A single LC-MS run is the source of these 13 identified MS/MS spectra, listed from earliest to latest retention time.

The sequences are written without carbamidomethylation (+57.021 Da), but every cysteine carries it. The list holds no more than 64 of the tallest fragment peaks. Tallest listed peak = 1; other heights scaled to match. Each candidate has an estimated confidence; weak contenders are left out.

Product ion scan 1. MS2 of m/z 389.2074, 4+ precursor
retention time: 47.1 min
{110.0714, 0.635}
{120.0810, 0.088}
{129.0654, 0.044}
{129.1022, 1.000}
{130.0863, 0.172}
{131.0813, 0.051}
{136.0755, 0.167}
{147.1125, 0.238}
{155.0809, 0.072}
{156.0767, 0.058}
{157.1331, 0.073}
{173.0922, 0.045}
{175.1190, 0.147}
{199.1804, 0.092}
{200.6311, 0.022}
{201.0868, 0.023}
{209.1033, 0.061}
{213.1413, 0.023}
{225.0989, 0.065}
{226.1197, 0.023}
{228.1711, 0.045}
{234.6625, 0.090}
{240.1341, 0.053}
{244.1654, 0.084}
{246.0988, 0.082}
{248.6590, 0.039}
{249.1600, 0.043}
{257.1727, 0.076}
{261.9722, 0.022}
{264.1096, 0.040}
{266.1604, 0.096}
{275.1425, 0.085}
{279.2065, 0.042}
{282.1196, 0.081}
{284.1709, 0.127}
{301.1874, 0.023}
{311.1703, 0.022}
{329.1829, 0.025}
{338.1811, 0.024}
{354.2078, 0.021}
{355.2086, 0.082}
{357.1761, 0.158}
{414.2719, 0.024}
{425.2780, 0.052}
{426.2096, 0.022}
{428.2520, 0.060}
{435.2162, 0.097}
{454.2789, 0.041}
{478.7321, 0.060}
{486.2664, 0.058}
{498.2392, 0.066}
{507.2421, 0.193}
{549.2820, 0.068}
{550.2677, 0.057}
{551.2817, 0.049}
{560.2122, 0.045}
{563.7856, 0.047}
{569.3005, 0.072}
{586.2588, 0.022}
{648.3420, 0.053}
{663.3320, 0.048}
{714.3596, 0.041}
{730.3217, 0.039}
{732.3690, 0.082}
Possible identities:
1. VKEALGSHYDVAHK - secure
Ion assignments:
110.0714: imm H
129.1022: y1-H2O+
130.0863: y1-NH3+
136.0755: imm Y
147.1125: y1+
228.1711: b2+
264.1096: internal GSH-H2O
266.1604: y2-H2O+
282.1196: internal GSH
284.1709: y2+
311.1703: internal KEA-H2O
329.1829: internal KEA
338.1811: y3-NH3+
355.2086: y3+
426.2096: y7-H2O++
428.2520: b4+
435.2162: y7++
454.2789: y4+
478.7321: y8++
498.2392: y9-H2O++
507.2421: y9++
563.7856: y10++
569.3005: y5+
714.3596: y6-H2O+
732.3690: y6+

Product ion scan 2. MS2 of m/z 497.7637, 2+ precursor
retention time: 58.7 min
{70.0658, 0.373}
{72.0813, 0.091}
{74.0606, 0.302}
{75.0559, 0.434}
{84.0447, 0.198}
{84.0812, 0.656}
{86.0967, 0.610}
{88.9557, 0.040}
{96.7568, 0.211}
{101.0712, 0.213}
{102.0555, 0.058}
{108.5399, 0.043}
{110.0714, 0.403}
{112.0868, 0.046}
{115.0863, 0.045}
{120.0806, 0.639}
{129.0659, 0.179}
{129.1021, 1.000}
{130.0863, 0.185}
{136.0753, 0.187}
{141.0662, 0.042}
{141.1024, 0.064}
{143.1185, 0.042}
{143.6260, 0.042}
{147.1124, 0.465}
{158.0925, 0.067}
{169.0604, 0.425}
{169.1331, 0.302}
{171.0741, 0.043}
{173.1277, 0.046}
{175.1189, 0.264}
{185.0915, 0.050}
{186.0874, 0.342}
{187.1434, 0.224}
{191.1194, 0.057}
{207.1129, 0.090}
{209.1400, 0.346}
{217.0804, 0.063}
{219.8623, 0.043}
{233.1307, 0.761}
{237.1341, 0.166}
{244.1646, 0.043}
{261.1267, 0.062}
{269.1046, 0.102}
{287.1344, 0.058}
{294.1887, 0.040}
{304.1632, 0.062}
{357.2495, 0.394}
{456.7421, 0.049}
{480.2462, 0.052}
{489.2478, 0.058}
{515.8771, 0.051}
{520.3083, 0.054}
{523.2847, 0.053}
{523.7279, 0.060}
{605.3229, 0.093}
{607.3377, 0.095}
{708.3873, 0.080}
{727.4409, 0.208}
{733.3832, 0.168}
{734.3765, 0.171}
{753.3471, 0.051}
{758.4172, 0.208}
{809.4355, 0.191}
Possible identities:
1. GQTTSYPIK - secure
Ion assignments:
70.0658: imm P
74.0606: imm T
84.0447: imm Q-NH3
84.0812: imm K-NH3
86.0967: imm L/I
101.0712: imm Q
129.1021: y1-H2O+
130.0863: y1-NH3+
136.0753: imm Y
147.1124: y1+
158.0925: a2+
169.0604: b2-NH3+
186.0874: b2+
287.1344: b3+
357.2495: y3+
489.2478: prec-NH3++
520.3083: y4+
607.3377: y5+
708.3873: y6+
809.4355: y7+

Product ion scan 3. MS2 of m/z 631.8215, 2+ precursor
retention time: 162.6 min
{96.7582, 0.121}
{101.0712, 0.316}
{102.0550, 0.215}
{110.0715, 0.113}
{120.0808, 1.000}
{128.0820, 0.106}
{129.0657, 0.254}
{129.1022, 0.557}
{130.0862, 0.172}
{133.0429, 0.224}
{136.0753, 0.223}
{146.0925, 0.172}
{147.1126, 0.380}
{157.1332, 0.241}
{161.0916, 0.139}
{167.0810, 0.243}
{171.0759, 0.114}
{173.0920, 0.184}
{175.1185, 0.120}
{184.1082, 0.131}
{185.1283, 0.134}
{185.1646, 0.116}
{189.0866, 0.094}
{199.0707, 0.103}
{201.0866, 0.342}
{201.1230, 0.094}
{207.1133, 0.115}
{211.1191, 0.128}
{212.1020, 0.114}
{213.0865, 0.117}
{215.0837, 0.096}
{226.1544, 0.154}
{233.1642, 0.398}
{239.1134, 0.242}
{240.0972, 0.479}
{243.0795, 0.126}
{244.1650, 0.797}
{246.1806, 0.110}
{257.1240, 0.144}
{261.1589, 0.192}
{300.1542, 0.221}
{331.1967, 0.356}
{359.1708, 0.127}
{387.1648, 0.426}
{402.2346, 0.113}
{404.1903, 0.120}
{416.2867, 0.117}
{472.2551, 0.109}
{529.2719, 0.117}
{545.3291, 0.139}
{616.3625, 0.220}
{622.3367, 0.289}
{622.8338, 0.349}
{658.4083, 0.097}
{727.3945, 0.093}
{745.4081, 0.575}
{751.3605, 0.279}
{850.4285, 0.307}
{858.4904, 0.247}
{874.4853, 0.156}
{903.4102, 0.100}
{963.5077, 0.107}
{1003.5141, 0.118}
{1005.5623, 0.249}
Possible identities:
1. QMESEIEGIVK - probable
Ion assignments:
101.0712: a1+
102.0550: imm E
129.1022: y1-H2O+
130.0862: y1-NH3+
147.1126: y1+
243.0795: b2-NH3+
246.1806: y2+
416.2867: y4+
545.3291: y5+
658.4083: y6+
874.4853: y8+

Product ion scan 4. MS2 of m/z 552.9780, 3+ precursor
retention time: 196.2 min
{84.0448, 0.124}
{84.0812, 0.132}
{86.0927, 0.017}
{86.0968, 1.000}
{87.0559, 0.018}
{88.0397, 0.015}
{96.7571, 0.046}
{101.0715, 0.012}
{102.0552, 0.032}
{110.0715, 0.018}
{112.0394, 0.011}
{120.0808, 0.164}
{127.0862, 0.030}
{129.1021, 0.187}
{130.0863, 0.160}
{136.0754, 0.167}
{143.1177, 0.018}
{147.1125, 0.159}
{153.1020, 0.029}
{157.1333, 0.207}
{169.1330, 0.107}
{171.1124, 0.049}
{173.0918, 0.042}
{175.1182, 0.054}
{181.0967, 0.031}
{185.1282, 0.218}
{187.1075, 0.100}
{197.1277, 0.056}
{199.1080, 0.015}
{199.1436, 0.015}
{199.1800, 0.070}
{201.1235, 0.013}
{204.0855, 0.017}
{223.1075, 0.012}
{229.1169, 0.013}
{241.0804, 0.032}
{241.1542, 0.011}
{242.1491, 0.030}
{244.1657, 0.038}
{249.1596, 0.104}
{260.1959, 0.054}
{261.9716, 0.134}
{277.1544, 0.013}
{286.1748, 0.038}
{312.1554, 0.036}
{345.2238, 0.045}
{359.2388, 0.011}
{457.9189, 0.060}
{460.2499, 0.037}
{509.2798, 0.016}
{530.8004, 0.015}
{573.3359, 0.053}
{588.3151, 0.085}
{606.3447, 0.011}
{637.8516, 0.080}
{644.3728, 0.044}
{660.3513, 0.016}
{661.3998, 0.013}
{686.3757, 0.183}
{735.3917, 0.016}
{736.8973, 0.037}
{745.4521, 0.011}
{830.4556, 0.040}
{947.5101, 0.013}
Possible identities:
1. LATPVDLSDRESLLK - secure
Ion assignments:
84.0448: imm E-H2O
84.0812: imm K-NH3
86.0968: imm L/I
88.0397: imm D
102.0552: imm E
129.1021: y1-H2O+
130.0863: y1-NH3+
147.1125: y1+
157.1333: a2+
169.1330: internal PV-CO
171.1124: internal TP-CO
173.0918: internal AT
181.0967: internal TP-H2O
185.1282: b2+
197.1277: internal PV
199.1080: internal TP
201.1235: internal LS
229.1169: internal DL
260.1959: y2+
286.1748: b3+
312.1554: internal PVD
457.9189: y12+++
530.8004: y9++
588.3151: y10++
637.8516: y11++
686.3757: y12++
736.8973: y13++
745.4521: y6+
947.5101: y8+

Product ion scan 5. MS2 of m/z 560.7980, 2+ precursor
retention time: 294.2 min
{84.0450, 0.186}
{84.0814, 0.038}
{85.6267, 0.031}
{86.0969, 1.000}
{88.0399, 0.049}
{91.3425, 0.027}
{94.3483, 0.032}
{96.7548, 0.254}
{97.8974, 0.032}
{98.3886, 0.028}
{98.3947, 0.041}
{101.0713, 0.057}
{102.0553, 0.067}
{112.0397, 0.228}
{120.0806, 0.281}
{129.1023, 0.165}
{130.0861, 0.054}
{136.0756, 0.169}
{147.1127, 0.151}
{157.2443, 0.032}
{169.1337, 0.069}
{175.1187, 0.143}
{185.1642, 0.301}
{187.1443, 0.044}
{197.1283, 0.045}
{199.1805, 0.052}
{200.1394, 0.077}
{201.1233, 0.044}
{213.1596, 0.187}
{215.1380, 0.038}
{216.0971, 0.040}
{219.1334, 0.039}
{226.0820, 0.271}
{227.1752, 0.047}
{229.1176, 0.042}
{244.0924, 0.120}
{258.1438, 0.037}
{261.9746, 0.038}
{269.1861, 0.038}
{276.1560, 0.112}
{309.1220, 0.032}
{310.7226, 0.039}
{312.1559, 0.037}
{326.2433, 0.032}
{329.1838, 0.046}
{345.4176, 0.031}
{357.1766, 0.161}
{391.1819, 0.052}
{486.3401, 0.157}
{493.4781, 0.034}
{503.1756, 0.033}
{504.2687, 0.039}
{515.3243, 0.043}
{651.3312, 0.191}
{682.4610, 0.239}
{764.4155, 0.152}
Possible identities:
1. [Acetyl]-SNLLFIDEK - secure
Ion assignments:
84.0450: imm E-H2O
84.0814: imm K-NH3
86.0969: imm L/I
88.0399: imm D
102.0553: a1+
120.0806: imm F
129.1023: y1-H2O+
130.0861: y1-NH3+
147.1127: y1+
199.1805: internal LL-CO
201.1233: internal ID-CO
216.0971: a2+
226.0820: b2-H2O+
227.1752: internal LL
229.1176: internal ID
244.0924: b2+
258.1438: y2-H2O+
276.1560: y2+
329.1838: a3+
357.1766: b3+
391.1819: y3+
504.2687: y4+
651.3312: y5+
764.4155: y6+

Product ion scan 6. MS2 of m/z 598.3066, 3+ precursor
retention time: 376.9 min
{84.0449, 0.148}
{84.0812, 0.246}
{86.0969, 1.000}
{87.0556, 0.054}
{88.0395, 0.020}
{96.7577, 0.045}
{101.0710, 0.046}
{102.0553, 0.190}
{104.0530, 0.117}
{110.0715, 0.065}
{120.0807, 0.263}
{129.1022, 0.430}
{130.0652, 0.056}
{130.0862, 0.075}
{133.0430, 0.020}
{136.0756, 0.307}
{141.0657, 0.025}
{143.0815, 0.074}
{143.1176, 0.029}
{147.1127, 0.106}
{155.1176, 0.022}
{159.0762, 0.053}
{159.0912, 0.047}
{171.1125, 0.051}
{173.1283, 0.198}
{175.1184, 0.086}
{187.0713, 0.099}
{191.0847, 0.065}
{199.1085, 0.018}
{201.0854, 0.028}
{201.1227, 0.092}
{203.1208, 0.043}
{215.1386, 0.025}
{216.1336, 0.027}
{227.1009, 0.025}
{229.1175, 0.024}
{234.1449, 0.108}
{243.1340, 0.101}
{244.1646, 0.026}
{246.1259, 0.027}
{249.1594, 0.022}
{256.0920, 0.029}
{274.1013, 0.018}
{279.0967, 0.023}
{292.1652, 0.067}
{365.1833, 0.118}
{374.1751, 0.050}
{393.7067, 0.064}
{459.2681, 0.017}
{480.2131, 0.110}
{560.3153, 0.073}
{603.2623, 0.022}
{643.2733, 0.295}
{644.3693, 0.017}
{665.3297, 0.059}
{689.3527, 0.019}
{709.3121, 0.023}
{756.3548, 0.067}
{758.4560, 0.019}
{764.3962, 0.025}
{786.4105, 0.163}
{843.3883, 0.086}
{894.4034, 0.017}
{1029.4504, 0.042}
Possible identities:
1. KYPDGWFLPETGVQR - secure
Ion assignments:
84.0449: imm E-H2O
84.0812: imm K-NH3
86.0969: imm L/I
88.0395: imm D
101.0710: imm Q
102.0553: imm E
120.0807: imm F
136.0756: imm Y
159.0912: imm W
175.1184: y1+
292.1652: b2+
374.1751: b6++
393.7067: y7++
459.2681: y4+
560.3153: y5+
689.3527: y6+
786.4105: y7+
894.4034: b7+

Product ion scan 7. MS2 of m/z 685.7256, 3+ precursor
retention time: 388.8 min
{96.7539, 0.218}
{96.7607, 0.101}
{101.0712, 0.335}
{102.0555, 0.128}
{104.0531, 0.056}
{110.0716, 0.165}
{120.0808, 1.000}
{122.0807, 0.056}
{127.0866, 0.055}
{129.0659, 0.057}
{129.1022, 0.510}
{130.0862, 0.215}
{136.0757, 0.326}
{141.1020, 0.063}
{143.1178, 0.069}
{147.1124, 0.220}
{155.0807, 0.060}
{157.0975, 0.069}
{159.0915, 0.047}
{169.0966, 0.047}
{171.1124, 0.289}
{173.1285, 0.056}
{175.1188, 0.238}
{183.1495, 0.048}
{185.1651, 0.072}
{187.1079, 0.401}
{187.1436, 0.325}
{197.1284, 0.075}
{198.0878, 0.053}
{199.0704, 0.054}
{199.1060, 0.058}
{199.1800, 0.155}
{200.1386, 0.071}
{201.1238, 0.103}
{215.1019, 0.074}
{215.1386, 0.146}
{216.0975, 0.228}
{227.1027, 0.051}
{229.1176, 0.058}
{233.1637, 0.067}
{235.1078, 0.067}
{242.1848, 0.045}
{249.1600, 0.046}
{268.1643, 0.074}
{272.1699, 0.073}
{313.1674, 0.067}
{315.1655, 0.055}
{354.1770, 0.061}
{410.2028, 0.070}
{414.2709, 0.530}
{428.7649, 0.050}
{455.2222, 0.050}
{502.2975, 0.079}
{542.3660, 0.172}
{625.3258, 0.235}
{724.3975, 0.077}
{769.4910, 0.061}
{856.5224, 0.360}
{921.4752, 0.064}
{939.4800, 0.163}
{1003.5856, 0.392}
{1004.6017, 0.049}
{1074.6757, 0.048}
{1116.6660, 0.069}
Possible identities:
1. TPQQVAVSQIFSNIKPGIK - secure
Ion assignments:
101.0712: imm Q
120.0808: imm F
127.0866: internal PG-CO
129.1022: y1-H2O+
130.0862: y1-NH3+
147.1124: y1+
155.0807: internal PG
169.0966: internal VS-H2O
171.1124: a2+
187.1079: internal VS
198.0878: internal SQ-H2O
199.1060: b2+
216.0975: internal SQ
235.1078: internal FS
242.1848: y2-H2O+
268.1643: internal PGI
315.1655: internal VSQ
354.1770: internal PQQ
414.2709: y4+
428.7649: y8++
455.2222: b4+
502.2975: y9++
542.3660: y5+
625.3258: b6+
724.3975: b7+
769.4910: y7+
856.5224: y8+
921.4752: b9-H2O+
939.4800: b9+
1003.5856: y9+
1116.6660: y10+

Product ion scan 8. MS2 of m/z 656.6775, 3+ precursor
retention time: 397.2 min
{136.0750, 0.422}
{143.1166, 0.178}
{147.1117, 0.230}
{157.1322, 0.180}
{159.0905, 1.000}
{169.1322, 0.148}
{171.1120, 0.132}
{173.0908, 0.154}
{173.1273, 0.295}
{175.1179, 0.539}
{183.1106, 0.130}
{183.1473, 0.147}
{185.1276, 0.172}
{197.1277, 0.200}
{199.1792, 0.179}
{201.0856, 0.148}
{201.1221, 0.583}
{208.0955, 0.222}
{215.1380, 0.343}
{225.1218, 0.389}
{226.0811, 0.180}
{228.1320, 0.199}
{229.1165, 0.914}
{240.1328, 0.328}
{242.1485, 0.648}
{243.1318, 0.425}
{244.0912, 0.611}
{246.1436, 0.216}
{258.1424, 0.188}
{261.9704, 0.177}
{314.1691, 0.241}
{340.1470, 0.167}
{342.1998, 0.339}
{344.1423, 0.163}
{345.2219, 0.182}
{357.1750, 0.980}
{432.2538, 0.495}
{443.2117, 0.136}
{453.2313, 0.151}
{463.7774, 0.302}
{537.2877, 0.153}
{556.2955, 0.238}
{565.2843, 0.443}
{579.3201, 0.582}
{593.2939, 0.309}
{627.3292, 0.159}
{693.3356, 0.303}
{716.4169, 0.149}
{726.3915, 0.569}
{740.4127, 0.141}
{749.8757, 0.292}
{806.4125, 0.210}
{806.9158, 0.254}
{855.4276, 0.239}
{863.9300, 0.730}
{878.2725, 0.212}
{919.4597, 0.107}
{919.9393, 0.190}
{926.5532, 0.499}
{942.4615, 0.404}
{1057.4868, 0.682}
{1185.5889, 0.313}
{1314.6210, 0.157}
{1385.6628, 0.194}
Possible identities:
1. LQDLIAEKDSEFFSGLR - probable
Ion assignments:
143.1166: internal GL-CO
157.1322: internal IA-CO
171.1120: internal GL
173.0908: internal AE-CO
175.1179: y1+
185.1276: internal IA
201.0856: internal AE
201.1221: internal DL-CO
225.1218: b2-NH3+
229.1165: internal DL
240.1328: internal EK-H2O
242.1485: b2+
244.0912: internal QD
258.1424: internal EK
314.1691: internal IAE
340.1470: b3-NH3+
342.1998: internal DLI
345.2219: y3+
357.1750: b3+
432.2538: y4+
453.2313: b4-NH3+
579.3201: y5+
593.2939: y10++
693.3356: y12++
726.3915: y6+
749.8757: y13++
806.4125: y14++
806.9158: y14++ isotope
855.4276: y7+
863.9300: y15++
942.4615: y8+
1057.4868: y9+
1185.5889: y10+
1314.6210: y11+
1385.6628: y12+

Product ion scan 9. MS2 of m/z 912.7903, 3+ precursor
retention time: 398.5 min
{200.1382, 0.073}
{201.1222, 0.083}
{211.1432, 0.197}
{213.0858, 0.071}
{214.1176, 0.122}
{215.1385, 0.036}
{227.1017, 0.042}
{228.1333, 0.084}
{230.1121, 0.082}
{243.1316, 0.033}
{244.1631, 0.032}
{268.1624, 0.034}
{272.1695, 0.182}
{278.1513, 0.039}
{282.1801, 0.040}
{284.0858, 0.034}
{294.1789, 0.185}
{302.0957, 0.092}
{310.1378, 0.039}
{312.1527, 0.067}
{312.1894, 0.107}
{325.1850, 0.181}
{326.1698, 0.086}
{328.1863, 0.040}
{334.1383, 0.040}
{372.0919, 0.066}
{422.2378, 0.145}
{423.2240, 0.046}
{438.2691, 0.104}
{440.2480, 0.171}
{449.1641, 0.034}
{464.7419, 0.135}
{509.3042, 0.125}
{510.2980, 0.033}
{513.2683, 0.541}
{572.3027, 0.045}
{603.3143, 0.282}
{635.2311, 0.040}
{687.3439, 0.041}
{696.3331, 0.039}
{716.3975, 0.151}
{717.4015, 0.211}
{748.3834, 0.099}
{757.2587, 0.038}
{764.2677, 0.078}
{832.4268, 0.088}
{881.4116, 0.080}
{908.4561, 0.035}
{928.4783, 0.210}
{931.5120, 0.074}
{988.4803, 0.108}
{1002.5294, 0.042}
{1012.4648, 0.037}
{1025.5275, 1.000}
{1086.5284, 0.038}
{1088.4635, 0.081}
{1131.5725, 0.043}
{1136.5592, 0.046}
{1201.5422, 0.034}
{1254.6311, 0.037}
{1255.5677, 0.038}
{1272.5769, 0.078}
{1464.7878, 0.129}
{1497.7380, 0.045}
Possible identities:
1. GEDGEFEPLNIAPLTQPPDLPEVMK - secure
Ion assignments:
200.1382: internal LN-CO
211.1432: internal PL
213.0858: internal PD
215.1385: internal LT
227.1017: internal EP
228.1333: internal LN
230.1121: internal TQ
278.1513: y2+
282.1801: internal IAP
284.0858: b3-H2O+
294.1789: internal PLT-H2O
302.0957: b3+
310.1378: internal PPD
312.1894: internal PLT
325.1850: internal PLN
326.1698: internal PDL
334.1383: internal GEF
423.2240: internal PPDL
438.2691: internal PLNI
440.2480: internal PLTQ
449.1641: internal DGEF
464.7419: y8++
509.3042: internal PLNIA
513.2683: y9++
603.3143: y5+
635.2311: b6+
716.3975: y6+
764.2677: b7+
928.4783: y8+
1025.5275: y9+
1088.4635: b10+
1136.5592: y10-NH3+
1201.5422: b11+
1254.6311: y11+
1272.5769: b12+
1464.7878: y13+

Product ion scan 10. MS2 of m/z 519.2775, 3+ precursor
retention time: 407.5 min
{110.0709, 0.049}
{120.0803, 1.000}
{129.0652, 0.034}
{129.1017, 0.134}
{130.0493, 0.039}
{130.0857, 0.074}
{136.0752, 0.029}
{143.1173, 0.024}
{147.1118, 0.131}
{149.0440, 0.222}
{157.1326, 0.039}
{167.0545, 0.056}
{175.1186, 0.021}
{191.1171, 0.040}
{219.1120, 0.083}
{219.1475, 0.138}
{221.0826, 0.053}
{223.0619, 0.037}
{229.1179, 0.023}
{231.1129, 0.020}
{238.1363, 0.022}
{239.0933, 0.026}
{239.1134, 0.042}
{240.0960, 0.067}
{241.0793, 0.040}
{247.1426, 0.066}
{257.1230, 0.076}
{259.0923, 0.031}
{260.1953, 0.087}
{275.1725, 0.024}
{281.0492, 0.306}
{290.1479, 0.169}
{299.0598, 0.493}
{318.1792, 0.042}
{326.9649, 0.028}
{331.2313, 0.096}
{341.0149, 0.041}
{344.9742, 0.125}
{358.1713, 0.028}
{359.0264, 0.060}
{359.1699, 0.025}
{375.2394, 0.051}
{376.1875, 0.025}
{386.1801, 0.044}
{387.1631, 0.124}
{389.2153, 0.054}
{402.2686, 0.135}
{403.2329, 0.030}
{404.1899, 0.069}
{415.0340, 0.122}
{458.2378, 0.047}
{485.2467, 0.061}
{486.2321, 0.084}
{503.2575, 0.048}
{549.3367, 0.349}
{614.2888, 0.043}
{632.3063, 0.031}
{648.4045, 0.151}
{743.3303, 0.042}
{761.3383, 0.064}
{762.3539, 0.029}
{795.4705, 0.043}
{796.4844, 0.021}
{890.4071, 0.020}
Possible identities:
1. QQFVEEFVFAAIK - secure
Ion assignments:
120.0803: imm F
129.1017: y1-H2O+
130.0857: y1-NH3+
147.1118: y1+
191.1171: internal FA-CO
219.1120: internal FA
219.1475: internal FV-CO
229.1179: internal VE
239.1134: b2-H2O+
240.0960: b2-NH3+
241.0793: internal EE-H2O
247.1426: internal FV
257.1230: b2+
259.0923: internal EE
260.1953: y2+
275.1725: y5++
290.1479: internal FAA
318.1792: internal VFA
331.2313: y3+
358.1713: internal FVE-H2O
376.1875: internal FVE
386.1801: b3-H2O+
387.1631: b3-NH3+
389.2153: internal VFAA
402.2686: y4+
403.2329: internal FAAI
404.1899: b3+
485.2467: b4-H2O+
486.2321: b4-NH3+
503.2575: b4+
549.3367: y5+
614.2888: b5-H2O+
632.3063: b5+
648.4045: y6+
743.3303: b6-H2O+
761.3383: b6+
795.4705: y7+
890.4071: b7-H2O+

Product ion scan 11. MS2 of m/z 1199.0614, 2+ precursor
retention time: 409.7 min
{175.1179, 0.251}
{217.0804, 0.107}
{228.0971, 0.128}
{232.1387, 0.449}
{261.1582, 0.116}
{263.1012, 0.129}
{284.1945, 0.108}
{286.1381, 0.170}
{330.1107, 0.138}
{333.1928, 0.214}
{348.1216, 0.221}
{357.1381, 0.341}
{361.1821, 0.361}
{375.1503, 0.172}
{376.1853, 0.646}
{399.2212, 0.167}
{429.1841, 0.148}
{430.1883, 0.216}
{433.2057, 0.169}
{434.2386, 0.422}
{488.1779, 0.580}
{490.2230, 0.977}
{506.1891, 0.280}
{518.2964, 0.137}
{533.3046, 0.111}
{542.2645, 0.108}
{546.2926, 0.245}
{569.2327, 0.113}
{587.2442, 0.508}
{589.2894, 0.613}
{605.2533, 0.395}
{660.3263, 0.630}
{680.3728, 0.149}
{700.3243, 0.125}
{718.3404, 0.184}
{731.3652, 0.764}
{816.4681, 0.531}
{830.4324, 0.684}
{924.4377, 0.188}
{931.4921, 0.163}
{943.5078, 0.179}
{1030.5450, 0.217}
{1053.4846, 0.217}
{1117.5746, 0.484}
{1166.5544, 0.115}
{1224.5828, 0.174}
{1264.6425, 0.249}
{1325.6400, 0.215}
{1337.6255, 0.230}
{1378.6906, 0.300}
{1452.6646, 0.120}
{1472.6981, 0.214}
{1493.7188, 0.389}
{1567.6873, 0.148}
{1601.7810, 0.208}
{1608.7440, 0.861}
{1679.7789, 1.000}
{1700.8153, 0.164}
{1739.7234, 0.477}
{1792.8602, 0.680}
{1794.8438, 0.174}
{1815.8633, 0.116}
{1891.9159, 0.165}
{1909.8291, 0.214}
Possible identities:
1. DFGYDVSDYYQIDPLFGNLR - probable
Ion assignments:
175.1179: y1+
263.1012: b2+
816.4681: y7+
931.4921: y8+
1700.8153: y14+

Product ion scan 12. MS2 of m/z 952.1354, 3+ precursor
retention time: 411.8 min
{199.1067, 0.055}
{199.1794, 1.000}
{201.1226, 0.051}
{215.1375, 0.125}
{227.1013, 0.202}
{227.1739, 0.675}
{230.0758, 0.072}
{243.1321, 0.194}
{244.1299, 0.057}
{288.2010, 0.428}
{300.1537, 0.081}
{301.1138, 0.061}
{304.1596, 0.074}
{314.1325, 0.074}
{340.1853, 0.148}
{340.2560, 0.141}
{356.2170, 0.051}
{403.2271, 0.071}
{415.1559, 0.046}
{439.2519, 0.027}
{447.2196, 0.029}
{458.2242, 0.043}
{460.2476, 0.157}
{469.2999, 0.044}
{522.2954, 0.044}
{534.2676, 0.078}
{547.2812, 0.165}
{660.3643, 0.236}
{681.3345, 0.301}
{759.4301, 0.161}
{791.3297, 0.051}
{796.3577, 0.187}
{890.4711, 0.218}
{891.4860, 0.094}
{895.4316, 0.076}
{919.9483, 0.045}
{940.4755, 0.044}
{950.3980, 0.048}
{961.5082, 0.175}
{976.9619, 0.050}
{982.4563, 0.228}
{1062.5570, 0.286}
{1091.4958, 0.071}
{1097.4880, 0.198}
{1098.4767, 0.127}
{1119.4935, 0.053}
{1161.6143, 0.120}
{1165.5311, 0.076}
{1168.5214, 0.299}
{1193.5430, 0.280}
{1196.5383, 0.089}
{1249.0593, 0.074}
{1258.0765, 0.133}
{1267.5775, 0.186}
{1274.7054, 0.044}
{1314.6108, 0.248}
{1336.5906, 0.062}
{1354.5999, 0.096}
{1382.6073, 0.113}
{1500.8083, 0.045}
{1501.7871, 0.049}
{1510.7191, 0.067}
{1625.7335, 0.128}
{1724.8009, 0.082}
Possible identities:
1. IILEGFNDDIVDKDVADSVDFMVER - secure
Ion assignments:
199.1794: a2+
215.1375: internal LE-CO
227.1739: b2+
230.0758: internal ND
243.1321: internal LE
244.1299: internal DK
300.1537: internal LEG
304.1596: y2+
340.2560: b3+
356.2170: internal ILE
403.2271: y3+
447.2196: internal LEGF
458.2242: internal VDKD
469.2999: b4+
534.2676: y4+
681.3345: y5+
796.3577: y6+
895.4316: y7+
976.9619: y17++
982.4563: y8+
1091.4958: y19++
1097.4880: y9+
1168.5214: y10+
1193.5430: y21++
1249.0593: y22-H2O++
1258.0765: y22++
1267.5775: y11+
1314.6108: y23++
1382.6073: y12+
1510.7191: y13+
1625.7335: y14+
1724.8009: y15+

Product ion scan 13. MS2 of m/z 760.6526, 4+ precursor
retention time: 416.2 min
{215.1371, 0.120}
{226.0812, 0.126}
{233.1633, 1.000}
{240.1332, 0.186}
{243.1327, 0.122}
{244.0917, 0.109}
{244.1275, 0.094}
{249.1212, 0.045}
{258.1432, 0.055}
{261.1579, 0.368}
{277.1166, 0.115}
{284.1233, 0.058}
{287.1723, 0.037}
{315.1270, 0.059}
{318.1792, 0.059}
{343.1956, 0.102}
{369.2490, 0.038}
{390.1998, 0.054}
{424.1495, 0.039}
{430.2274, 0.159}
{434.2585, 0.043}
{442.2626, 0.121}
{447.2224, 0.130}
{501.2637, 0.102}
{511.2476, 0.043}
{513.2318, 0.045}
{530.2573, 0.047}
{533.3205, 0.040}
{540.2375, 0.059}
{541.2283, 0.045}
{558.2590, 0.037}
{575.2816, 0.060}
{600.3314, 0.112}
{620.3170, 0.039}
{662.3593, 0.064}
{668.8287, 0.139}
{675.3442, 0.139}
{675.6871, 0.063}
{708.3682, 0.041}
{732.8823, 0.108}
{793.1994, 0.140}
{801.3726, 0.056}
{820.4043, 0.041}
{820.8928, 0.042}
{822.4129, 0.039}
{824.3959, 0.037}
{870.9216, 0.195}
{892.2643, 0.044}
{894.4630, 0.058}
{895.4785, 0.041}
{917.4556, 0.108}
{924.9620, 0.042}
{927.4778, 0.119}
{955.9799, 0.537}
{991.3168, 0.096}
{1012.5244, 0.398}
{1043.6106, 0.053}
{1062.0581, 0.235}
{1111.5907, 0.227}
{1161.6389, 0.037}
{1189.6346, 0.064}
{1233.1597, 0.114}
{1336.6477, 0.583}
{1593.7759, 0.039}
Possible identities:
1. FLENASGVVVIGLFEKPSVEFDEVMKR - secure
Ion assignments:
215.1371: internal LE-CO
226.0812: internal EN-H2O
233.1633: a2+
240.1332: internal EK-H2O
243.1327: internal LE
244.0917: internal EN
244.1275: internal SGV
249.1212: internal FE-CO
258.1432: internal EK
261.1579: b2+
277.1166: internal FE
315.1270: internal ENA
318.1792: internal GLF
343.1956: internal SGVV
369.2490: internal VVIG
390.1998: b3+
434.2585: y3+
447.2224: internal GLFE
533.3205: y4+
558.2590: b5-NH3+
575.2816: b5+
620.3170: y10++
662.3593: y5+
668.8287: y11++
675.3442: y17+++
708.3682: y18+++
732.8823: y12++
801.3726: b8-NH3+
870.9216: y14++
917.4556: b9+
927.4778: y15++
955.9799: y16++
1012.5244: y17++
1062.0581: y18++
1111.5907: y19++
1189.6346: b22++
1233.1597: y22++
1336.6477: y11+
1593.7759: y13+

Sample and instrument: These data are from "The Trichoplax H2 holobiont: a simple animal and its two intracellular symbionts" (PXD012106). The sample was taken from Trichoplax sp. H2. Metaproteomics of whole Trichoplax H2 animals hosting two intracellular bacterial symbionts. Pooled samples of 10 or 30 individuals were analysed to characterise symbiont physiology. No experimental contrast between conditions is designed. Conditions of this sample: material: whole animals. Proteins were digested with trypsin. Spectra were acquired by HCD fragmentation; the instrument was Q Exactive.